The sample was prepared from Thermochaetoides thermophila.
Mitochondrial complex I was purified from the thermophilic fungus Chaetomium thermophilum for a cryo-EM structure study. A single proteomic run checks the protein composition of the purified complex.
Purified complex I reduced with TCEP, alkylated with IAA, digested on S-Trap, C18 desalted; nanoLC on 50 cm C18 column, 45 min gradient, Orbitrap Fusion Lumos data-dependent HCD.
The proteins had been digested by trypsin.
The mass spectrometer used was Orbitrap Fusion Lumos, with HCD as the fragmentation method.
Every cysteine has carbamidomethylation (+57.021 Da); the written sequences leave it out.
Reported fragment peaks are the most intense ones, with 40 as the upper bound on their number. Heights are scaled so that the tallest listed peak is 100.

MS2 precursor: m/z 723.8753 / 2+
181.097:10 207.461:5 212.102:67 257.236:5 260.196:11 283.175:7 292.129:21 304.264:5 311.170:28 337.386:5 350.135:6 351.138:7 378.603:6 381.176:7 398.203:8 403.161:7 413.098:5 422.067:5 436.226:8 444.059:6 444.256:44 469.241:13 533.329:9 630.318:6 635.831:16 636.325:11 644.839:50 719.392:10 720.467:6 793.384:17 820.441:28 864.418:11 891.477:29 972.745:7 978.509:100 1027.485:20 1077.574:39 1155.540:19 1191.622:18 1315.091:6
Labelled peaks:
260.196  y2
533.329  y5
719.392  y7
820.441  y8
891.477  y9
978.509  y10
1077.574  y11
1191.622  y12
644.839  y13++
469.241  b5
635.831  y13-H2O++
636.325  y13-NH3++
212.102  int PN
311.170  int PNV
398.203  int PNVS
First choice: SAPNVSATADTATIK (firm, 99%)
PTMs: none | Calculated monoisotopic mass: 1445.7362 Da | Precursor error: -0.1 ppm | Share of listed intensity explained: 64% | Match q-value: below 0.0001 | Protein match: Putative GTPase-activating protein (CTHT_0070910, G0SFI1)